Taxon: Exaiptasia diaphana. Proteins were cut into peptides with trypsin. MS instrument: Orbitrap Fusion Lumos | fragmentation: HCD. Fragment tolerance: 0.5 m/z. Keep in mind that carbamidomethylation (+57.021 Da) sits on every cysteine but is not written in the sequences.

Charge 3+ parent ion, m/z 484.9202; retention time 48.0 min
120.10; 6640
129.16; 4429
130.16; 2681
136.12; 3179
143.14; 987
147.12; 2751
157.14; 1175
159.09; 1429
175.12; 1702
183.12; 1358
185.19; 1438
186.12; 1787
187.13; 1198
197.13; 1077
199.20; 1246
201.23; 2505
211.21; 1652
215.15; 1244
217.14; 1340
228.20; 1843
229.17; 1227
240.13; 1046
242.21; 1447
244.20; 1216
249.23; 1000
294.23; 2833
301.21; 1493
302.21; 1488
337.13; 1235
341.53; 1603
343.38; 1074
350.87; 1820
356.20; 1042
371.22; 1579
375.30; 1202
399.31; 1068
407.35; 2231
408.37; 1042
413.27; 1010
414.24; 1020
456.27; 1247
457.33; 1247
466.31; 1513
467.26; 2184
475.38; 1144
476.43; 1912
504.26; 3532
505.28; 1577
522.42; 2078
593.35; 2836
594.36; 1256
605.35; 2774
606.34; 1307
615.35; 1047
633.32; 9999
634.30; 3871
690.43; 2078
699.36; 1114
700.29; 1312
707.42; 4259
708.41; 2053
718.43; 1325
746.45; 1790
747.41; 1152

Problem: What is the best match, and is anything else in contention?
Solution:
1. ARFEELNADLFK	very strong, 99%

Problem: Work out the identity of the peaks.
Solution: {"y1 +K": 147.12, "y2 +F": 294.23, "y3 +L": 407.35, "y4 +D": 522.42, "y5 +A": 593.35, "y6 +N": 707.42, "y8++ +EL": 475.38, "b2 +AR": 228.20, "b3 +F": 375.30, "b4 +E": 504.26, "b5 +E": 633.32, "b6 +L": 746.45, "y1-H2O": 129.16, "b2-NH3": 211.21, "b5-H2O": 615.35, "b8++ or y8-H2O++": 466.31, "F immonium": 120.10, "y5 M+1": 594.36, "b5 M+1": 634.30, "y6 M+1": 708.41}

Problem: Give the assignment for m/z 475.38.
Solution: The ion observed at m/z 475.38 is y8++. It represents the last 8 residues (ELNADLFK), charge 2+.

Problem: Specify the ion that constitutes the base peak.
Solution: mz=633.32; ion=b5; description=the first 5 residues (ARFEE), charge 1+

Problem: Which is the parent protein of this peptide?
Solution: Uncharacterized protein (A0A913YB00), residues 335 to 346.